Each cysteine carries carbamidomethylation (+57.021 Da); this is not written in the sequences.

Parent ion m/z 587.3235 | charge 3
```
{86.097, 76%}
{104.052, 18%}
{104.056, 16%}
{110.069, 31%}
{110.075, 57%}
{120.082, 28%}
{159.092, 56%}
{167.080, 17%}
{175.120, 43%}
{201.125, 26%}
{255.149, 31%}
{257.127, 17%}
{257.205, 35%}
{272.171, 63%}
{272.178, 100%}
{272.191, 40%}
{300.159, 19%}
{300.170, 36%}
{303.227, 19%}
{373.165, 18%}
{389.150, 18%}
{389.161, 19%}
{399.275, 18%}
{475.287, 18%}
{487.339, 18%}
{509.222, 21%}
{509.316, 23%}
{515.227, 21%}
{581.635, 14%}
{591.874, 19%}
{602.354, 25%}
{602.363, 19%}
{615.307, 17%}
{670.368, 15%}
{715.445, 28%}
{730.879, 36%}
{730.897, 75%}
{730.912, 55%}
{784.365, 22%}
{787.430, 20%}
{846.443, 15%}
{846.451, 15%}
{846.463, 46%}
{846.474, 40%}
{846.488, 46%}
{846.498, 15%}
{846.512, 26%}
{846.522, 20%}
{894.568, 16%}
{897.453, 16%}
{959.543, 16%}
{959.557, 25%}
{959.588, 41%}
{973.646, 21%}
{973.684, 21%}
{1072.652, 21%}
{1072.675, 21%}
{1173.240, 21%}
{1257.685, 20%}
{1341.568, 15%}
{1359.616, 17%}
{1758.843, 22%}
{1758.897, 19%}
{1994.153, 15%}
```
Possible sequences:
- WIMEQLIMLDALKR | confident
Mass error: -2.2 ppm
Explained intensity: 36%
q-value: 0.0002
From protein: Ribose-phosphate pyrophosphokinase (prs, A0A423UY03)
Location: 74-87
Species: Streptomyces globisporus
Neutral mass: 1758.949 Da
Fragment matches: y1 = 175.120 | y4 = 487.339 | y5 = 602.363 | y6 = 715.445 | y7 = 846.488 | y8 = 959.557 | y9 = 1072.652 | y12^2 = 730.897 | y13^2 = 787.430 | b2 = 300.170 | y3-17 = 399.275 | b6-17 = 784.365 | b7-17 = 897.453 | a2 = 272.178 | MEQ internal = 389.150 | L/I immonium = 86.097 | M immonium = 104.052 | W immonium = 159.092

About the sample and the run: The biological source of the sample is Streptomyces globisporus. Sample details: material: mycelium; setting: rhizosphere isolate of wild medicinal plants; medium: ISP-4 broth; time: 3 days growth; extract: intracellular proteins, tryptic digest. Protease: trypsin. Tandem mass spectra were obtained on TripleTOF 5600.